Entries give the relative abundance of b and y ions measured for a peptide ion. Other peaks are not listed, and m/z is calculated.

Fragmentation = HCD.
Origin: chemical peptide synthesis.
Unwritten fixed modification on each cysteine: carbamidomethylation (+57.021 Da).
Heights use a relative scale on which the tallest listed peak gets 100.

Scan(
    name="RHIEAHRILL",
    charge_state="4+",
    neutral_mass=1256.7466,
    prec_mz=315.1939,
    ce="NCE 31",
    m_z=[132.102,147.587,204.129,245.186,248.802,268.651,294.167,300.835,304.169,338.530,372.699,407.251,450.749,514.371,536.294,607.331,651.430,744.390,851.510],
    h=[19,31,4,3,4,17,100,53,8,3,5,19,28,5,23,25,2,6,2],
    ion=["y1","b2^2","b3^2","y2","b6^3","b4^2","b2","b7^3","b5^2","b8^3","b6^2","b3","b7^2","y4","b4","b5","y5","b6","y7"]
)

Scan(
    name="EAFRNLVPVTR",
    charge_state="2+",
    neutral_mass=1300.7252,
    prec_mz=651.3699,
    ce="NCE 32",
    m_z=[175.119,201.087,276.167,366.195,375.235,415.730,464.256,472.288,477.796,504.257,551.330,571.356,586.849,618.299,684.440,731.383,798.483,830.452,1026.573,1127.621],
    h=[95,12,6,8,4,6,7,100,7,20,3,38,80,9,32,24,53,97,20,28],
    ion=["y1","b2","y2","b6^2","y3","b7^2","b8^2","y4","y8^2","b4","y9^2","y5","y10^2","b5","y6","b6","y7","b7","b9","b10"]
)

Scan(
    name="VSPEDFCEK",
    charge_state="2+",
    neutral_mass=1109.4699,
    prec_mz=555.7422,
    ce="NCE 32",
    m_z=[147.113,187.108,276.155,436.186,462.692,506.208,583.254,698.281,827.324,924.377,1011.409],
    h=[3,12,3,8,100,7,12,29,32,34,6],
    ion=["y1","b2","y2","y3","y7^2","y8^2","y4","y5","y6","y7","y8"]
)

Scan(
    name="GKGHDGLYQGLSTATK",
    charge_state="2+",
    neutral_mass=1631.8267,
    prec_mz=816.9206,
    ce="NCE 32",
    m_z=[147.113,248.160,319.198,380.204,420.245,495.231,507.277,563.786,665.337,677.383,693.344,695.852,724.362,743.868,788.410,805.441,828.400,956.458,968.505,1013.480,1081.589,1126.564,1138.610,1253.637,1385.681,1486.729],
    h=[43,62,38,58,34,70,51,28,33,58,21,50,73,13,26,23,32,27,54,17,15,31,100,73,18,18],
    ion=["y1","y2","y3","b4","y4","b5","y5","b11^2","b7","y7","b14^2","y13^2","y14^2","b15^2","y15^2","y8","b8","b9","y9","b10","y10","b11","y11","y12","b14","b15"]
)

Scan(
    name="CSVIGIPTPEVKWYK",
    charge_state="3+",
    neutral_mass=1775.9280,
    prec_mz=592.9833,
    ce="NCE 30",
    m_z=[147.113,248.070,310.176,347.138,362.213,460.222,475.261,496.255,517.244,525.785,574.311,624.350,630.328,630.853,641.347,659.364,715.906,723.419,734.387,765.440,852.461,949.514,1050.562,1147.615,1317.720],
    h=[11,35,6,46,2,8,93,12,21,7,74,10,22,6,2,11,11,13,1,5,8,100,12,54,2],
    ion=["y1","b2","y2","b3","y5^2","b4","y7^2","y3","b5","y8^2","y9^2","y4","b6","y10^2","b12^2","y11^2","y12^2","y5","b13^2","y13^2","y6","y7","y8","y9","y11"]
)

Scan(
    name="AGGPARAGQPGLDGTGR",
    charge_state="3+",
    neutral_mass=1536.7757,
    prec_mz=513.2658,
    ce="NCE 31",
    m_z=[129.066,175.119,186.087,291.161,319.672,383.701,386.701,390.210,432.228,460.738,505.237,510.278,581.315,592.810,603.305,618.321,628.329,638.337,675.342,676.855,705.366,733.877,766.395,772.395,920.470],
    h=[10,13,6,4,10,10,100,50,10,11,71,9,11,5,10,27,6,20,31,21,22,31,74,71,14],
    ion=["b2","y1","b3","b7^2","b8^2","b9^2","y8^2","y4","b10^2","b11^2","y5","b6","b7","y12^2","b14^2","y6","y13^2","b8","y7","y14^2","y15^2","y16^2","b9","y8","b11"]
)

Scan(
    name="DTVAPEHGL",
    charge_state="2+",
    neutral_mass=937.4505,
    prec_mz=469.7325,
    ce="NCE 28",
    m_z=[132.102,189.123,217.082,276.642,312.161,316.150,326.182,361.695,387.187,404.185,412.219,455.225,552.278,623.315,722.383,750.342],
    h=[2,1,41,17,4,21,38,3,8,1,1,6,100,93,33,1],
    ion=["y1","y2","b2","y5^2","y6^2","b3","y3","y7^2","b4","b8^2","y8^2","y4","y5","y6","y7","b7"]
)

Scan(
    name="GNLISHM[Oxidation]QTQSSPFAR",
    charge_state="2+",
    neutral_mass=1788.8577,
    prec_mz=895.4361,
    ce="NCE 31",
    m_z=[172.072,175.119,285.156,490.277,622.331,653.304,664.341,696.820,753.362,792.400,809.904,893.448,1021.506,1168.542,1392.632],
    h=[44,16,100,40,14,46,13,45,14,29,11,44,57,32,29],
    ion=["b2","y1","b3","y4","b6","y11^2","y6","y12^2","y13^2","y7","y14^2","y8","y9","y10","y12"]
)

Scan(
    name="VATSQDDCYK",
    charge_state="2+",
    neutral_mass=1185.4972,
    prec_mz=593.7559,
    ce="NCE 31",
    m_z=[147.113,171.113,272.160,310.176,414.663,458.179,508.703,544.222,700.261,828.319,915.351,1016.399,1087.436],
    h=[78,73,20,8,9,14,21,6,44,41,67,100,33],
    ion=["y1","b2","b3","y2","y6^2","y7^2","y8^2","y9^2","y5","y6","y7","y8","y9"]
)

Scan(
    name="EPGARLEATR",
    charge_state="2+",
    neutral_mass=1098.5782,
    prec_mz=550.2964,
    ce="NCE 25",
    m_z=[175.119,276.167,347.204,437.249,476.246,485.775,511.262,589.330,624.346,753.389,824.426,925.474],
    h=[2,1,3,2,1,100,1,1,1,2,1,1],
    ion=["y1","y2","y3","y8^2","y4","y9^2","b5","y5","b6","b7","b8","b9"]
)

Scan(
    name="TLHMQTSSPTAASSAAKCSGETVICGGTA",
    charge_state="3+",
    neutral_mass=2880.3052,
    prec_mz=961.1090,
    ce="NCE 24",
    m_z=[191.103,248.124,352.198,465.176,578.260,611.297,613.795,677.329,736.346,771.865,778.376,835.912,886.409,915.927,959.443,983.461,987.954,1052.475,1085.491,1102.999,1152.533,1155.546,1209.075,1226.583,1289.091,1313.615,1317.601,1400.647,1471.685,1542.722],
    h=[8,5,10,87,46,8,11,7,11,10,8,6,26,8,18,5,8,36,7,40,84,15,100,16,15,11,7,7,6,11],
    ion=["y2","y3","b3","y5","y6","b5","b12^2","y7","b15^2","b16^2","y8","b17^2","b8","b18^2","b19^2","b9","b20^2","b21^2","y23^2","b22^2","b23^2","b11","b24^2","b12","b25^2","b13","b26^2","b14","b15","b16"]
)

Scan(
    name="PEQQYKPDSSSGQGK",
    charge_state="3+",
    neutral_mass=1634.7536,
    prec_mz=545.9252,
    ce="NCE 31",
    m_z=[147.113,204.134,227.103,355.161,389.214,431.699,436.219,476.246,483.220,493.733,495.746,537.249,563.278,577.278,641.307,646.283,650.310,705.336,765.337,769.858,774.378,862.390,990.485],
    h=[7,16,51,27,6,68,4,9,26,10,15,3,10,12,10,29,32,54,19,61,12,100,8],
    ion=["y1","y2","b2","b3","y4","y9^2","b7^2","y5","b4","b8^2","y10^2","b9^2","y6","y11^2","y12^2","b5","y7","y13^2","y8","y14^2","b6","y9","y10"]
)

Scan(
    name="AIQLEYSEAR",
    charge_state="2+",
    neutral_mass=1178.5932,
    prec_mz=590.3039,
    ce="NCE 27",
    m_z=[175.119,185.128,246.156,313.187,375.199,377.672,426.271,462.231,498.243,554.785,555.314,625.294,718.377,754.337,805.409,867.421,995.479],
    h=[5,32,16,58,8,2,9,37,18,3,6,61,2,81,2,100,60],
    ion=["y1","b2","y2","b3","y3","y6^2","b4","y4","y8^2","y9^2","b5","y5","b6","y6","b7","y7","y8"]
)